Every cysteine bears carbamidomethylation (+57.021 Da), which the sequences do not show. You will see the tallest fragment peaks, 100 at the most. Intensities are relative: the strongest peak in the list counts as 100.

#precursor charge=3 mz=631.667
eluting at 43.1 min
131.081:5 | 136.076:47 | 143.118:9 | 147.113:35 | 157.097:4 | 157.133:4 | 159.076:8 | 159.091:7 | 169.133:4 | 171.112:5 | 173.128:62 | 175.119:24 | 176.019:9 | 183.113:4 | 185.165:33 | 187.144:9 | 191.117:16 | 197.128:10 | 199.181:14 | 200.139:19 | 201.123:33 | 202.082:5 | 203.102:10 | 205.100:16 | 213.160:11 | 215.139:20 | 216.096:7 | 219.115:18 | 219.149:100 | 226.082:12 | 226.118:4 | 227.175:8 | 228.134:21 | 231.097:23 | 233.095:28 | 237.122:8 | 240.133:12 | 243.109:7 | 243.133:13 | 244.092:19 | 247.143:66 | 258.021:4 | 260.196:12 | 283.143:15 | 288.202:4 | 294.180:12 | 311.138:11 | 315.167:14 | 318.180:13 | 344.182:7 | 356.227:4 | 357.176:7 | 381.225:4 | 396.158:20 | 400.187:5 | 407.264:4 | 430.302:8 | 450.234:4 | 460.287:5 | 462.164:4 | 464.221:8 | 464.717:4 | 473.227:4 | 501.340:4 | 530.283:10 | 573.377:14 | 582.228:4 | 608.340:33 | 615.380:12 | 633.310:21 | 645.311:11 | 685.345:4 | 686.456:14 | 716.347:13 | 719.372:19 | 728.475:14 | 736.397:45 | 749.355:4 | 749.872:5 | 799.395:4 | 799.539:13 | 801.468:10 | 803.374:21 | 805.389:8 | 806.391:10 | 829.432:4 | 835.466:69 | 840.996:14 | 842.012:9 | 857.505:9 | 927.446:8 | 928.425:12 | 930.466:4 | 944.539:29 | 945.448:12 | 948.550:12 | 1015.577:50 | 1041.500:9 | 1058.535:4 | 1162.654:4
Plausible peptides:
* QKVQSMNEIVQSNLFK (99%)
Modified residues: none
Elemental formula: C82H137N23O26S
Explained intensity: 22%
Bond coverage: 8 of 15
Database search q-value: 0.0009
Protein: Dedicator of cytokinesis protein 2 (DOCK2, Q92608)
Fragment ions: y_1 = 147.11 | y_2 = 294.18 | y_3 = 407.26 | y_5 = 608.34 | y_6 = 736.40 | y_7 = 835.47 | y_8 = 948.55 | b_3 = 356.23 | b_8 = 945.45 | b_8++ = 473.23 | b_9 = 1058.54 | y_6-NH3 = 719.37 | b_2-NH3 = 240.13 | b_7-NH3++ = 400.19 | b_8-NH3 = 928.43 | b_8-H2O++ = 464.22 | b_8-NH3++ = 464.72 | b_9-NH3 = 1041.50 | internal VQS = 315.17 | internal NEI = 357.18 | internal SMNE = 462.16

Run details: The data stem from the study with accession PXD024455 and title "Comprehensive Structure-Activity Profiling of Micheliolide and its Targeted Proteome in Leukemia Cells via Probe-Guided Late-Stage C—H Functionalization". The biological source of the sample is Homo sapiens. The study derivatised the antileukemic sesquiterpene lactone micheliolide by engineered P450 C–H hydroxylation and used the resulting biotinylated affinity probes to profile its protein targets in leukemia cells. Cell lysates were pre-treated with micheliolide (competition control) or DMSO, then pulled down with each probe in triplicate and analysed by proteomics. Protein digestion was performed with trypsin. Fragmentation by HCD; spectra measured on Q Exactive Plus.